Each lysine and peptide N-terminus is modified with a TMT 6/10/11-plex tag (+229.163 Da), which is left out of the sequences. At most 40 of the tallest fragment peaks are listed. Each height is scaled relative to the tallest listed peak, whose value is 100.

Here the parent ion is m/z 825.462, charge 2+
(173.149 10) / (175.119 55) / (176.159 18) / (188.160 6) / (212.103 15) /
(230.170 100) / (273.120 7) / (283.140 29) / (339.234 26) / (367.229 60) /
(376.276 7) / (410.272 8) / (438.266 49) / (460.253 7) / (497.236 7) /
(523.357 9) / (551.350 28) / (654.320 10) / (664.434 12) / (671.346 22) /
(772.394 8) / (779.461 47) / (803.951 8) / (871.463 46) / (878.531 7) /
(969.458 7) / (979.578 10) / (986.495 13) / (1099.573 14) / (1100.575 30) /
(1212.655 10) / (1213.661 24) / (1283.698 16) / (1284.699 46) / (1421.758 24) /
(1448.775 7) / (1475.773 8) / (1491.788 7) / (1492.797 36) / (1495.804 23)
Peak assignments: y1 at 175.119, PN internal at 212.103, whole tag at 230.170, y2-17 at 273.120, PNA internal at 283.140, a1 at 339.234, b1 at 367.229, a2 at 410.272, b2 at 438.266, y4 at 460.253, PNAVD internal at 497.236, a3 at 523.357, b3 at 551.350, y6-17 at 654.320, b4 at 664.434, y6 at 671.346, y7 at 772.394, b5 at 779.461, y8 at 871.463, b6 at 878.531, y9-17 at 969.458, b7 at 979.578, y9 at 986.495, y10 at 1099.573, y11 at 1212.655, y12 at 1283.698
ID: HALLDVTPNAVDR [0.99]
PTMs: only the fixed ones
Elemental formula: C69[13C]4H121N20[15N]O22
Calculated mass: 1648.9100 Da
Intensity explained: 71%
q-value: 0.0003
Protein match: Tight junction protein 1 (TJP1, O97758)
Protein's organism: Canis lupus
Neutral mass: 1648.909 Da
Order not fixed by the main ion series: P8-N9, A10-D12

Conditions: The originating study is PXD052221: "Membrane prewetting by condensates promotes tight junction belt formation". The sample was taken from Canis lupus familiaris. Sample details: strain: MDCK-II. The protease used was trypsin. Mass spectrometer: Orbitrap Fusion Lumos.